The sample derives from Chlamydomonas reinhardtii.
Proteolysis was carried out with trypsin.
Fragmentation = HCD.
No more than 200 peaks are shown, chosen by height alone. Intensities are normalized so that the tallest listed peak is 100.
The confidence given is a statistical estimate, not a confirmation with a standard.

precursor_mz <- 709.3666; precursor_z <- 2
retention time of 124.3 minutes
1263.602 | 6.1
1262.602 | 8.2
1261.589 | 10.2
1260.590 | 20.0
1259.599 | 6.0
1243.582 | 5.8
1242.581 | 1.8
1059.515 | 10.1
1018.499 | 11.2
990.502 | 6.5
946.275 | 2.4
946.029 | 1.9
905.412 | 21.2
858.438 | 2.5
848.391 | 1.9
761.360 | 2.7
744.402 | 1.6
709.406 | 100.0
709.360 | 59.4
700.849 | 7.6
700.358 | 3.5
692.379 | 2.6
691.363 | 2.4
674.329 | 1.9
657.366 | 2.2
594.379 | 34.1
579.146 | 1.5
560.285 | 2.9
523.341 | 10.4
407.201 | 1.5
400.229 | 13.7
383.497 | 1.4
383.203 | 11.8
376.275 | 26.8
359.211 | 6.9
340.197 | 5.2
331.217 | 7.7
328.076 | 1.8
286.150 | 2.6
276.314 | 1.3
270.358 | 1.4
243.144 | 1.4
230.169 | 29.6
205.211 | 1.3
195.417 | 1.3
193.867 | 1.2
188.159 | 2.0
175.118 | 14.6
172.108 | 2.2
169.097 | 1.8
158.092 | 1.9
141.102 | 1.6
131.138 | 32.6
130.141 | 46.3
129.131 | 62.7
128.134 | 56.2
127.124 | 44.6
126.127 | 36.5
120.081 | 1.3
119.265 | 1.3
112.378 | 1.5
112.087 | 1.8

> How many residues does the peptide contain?
12 residues long.

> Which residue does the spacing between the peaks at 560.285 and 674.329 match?
The gap is 114.044, which matches asparagine (N), residue mass 114.043.

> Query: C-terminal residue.
Residue: arginine (R).

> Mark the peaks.
R-NH3 immonium (112.09), reporter (126.13), reporter (127.12), reporter (128.13), reporter (129.13), reporter (130.14), reporter (131.14), int PA-CO (141.10), y1-NH3 (158.09), int PA (169.10), y1 (175.12), intact tag (230.17), y3-NH3 (286.15), a1 (331.22), b1 (359.21), y4-NH3 (383.20), y4 (400.23), b3 (560.29), y7 (657.37), b4 (674.33), p-H2O(2+) (700.36), p-NH3(2+) (700.85), p(2+) (709.36), y8 (744.40), b5 (761.36), b6 (848.39), y9 (858.44), b7 (905.41), a8 (990.50), b8 (1018.50), y11 (1059.52)

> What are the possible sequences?
(+229.16)-ESNNSSGIPAGR
Conf.: firm, 99%

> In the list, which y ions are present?
y1, y4, y7, y8, y9 and y11.